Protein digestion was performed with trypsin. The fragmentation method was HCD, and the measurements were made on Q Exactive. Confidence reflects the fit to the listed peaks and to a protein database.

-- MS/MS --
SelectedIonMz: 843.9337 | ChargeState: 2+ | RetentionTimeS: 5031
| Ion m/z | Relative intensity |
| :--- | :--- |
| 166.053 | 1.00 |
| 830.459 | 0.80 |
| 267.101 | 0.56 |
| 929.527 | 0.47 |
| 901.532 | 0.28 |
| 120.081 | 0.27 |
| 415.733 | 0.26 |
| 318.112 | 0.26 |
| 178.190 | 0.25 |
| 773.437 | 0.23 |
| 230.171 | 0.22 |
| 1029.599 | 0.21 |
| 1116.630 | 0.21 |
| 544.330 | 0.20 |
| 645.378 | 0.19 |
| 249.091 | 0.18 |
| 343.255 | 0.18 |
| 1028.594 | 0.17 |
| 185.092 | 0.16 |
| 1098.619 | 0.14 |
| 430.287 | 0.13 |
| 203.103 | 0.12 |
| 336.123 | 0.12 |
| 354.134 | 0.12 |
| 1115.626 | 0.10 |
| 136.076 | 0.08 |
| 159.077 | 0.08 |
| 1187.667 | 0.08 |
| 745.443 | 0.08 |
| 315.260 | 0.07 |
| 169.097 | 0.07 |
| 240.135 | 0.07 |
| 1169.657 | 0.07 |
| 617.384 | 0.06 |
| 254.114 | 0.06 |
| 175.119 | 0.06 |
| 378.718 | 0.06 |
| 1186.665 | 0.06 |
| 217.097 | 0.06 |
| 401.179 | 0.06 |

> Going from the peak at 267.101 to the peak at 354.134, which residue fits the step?
The residue matching the gap of 87.033 is serine (S), residue mass 87.032.

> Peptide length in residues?
It has 14 residues.

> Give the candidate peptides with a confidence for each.
(tmt)-LSNTQGVVSAFSTM(ox)
Estimated confidence: very strong

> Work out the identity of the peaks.
120.08 [immonium F]; 159.08 [internal SA]; 166.05 [y1]; 203.10 [y2-64]; 230.17 [intact tag]; 249.09 [y2-18]; 267.10 [y2]; 315.26 [a1]; 336.12 [y3-18]; 343.26 [b1]; 354.13 [y3]; 401.18 [internal NTQG]; 430.29 [b2]; 544.33 [b3]; 617.38 [a4]; 645.38 [b4]; 745.44 [a5]; 773.44 [b5]; 830.46 [b6]; 901.53 [a7]; 929.53 [b7]; 1028.59 [b8]; 1029.60 [b8+i]; 1115.63 [b9]; 1186.67 [b10]; 1187.67 [b10+i]

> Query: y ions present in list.
y1, y2 and y3.

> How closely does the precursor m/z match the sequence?
Referenced to the computed m/z of 843.9321, the error is +1.8 ppm.